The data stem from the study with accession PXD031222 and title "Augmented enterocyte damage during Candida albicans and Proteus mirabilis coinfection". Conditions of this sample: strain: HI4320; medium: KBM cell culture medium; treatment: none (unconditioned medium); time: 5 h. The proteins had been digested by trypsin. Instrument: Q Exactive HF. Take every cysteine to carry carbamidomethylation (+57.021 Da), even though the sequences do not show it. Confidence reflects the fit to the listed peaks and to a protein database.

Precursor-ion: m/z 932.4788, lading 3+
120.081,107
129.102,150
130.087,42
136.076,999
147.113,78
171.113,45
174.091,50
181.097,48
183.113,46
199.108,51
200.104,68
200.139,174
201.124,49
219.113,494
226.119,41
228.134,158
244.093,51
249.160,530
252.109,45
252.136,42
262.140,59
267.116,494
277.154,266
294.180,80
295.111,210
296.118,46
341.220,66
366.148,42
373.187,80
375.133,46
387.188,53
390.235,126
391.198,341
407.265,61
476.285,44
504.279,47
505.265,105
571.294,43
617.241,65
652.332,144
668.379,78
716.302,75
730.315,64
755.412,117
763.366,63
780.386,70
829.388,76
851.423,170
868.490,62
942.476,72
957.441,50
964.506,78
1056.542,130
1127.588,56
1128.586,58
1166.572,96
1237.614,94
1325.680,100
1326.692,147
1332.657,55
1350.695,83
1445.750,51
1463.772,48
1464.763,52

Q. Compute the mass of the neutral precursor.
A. 2794.415 Da, where the mass equals 3 times (m/z − 1.00728).

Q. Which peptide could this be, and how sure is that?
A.
#1 YLNLLDYSHNVLLASDIAQFDKDK	99%

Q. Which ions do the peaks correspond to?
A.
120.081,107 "Imm-F"
129.102,150 "y(1)-H2O+"
130.087,42 "y(1)-NH3+"
136.076,999 "Imm-Y"
147.113,78 "y(1)+"
171.113,45 "?"
174.091,50 "?"
181.097,48 "?"
183.113,46 "?"
199.108,51 "?"
200.104,68 "AQ internal"
200.139,174 "LN-CO internal"
201.124,49 "?"
219.113,494 "?"
226.119,41 "?"
228.134,158 "LN internal"
244.093,51 "?"
249.160,530 "a(2)+"
252.109,45 "HN internal"
252.136,42 "?"
262.140,59 "y(2)+"
267.116,494 "?"
277.154,266 "b(2)+"
294.180,80 "?"
295.111,210 "?"
296.118,46 "?"
341.220,66 "LNL internal"
366.148,42 "?"
373.187,80 "b(3)-H2O+"
375.133,46 "?"
387.188,53 "LASD internal"
390.235,126 "y(3)+"
391.198,341 "b(3)+"
407.265,61 "?"
476.285,44 "a(4)+"
504.279,47 "b(4)+"
505.265,105 "y(4)+"
571.294,43 "?"
617.241,65 "?"
652.332,144 "y(5)+"
668.379,78 "?"
716.302,75 "?"
730.315,64 "?"
755.412,117 "?"
763.366,63 "y(6)-NH3+"
780.386,70 "y(6)+"
829.388,76 "?"
851.423,170 "y(7)+"
868.490,62 "?"
942.476,72 "y(17)-NH3++"
957.441,50 "?"
964.506,78 "y(8)+"
1056.542,130 "?"
1127.588,56 "?"
1128.586,58 "?"
1166.572,96 "y(10)+"
1237.614,94 "y(11)+"
1325.680,100 "?"
1326.692,147 "?"
1332.657,55 "b(11)+"
1350.695,83 "y(12)+"
1445.750,51 "b(12)+"
1463.772,48 "y(13)+"
1464.763,52 "?"
Likely interfering peptide: YMAGDPTAGMLSGGFLFK, 2+, precursor 931.94. Ions: 294.18 = y(2)+ | 295.11 = b(2)+ | 366.15 = b(3)+ | 407.27 = y(3)+ | 668.38 = y(6)+ | 755.41 = y(7)+ | 868.49 = y(8)+ | 1127.59 = y(11)+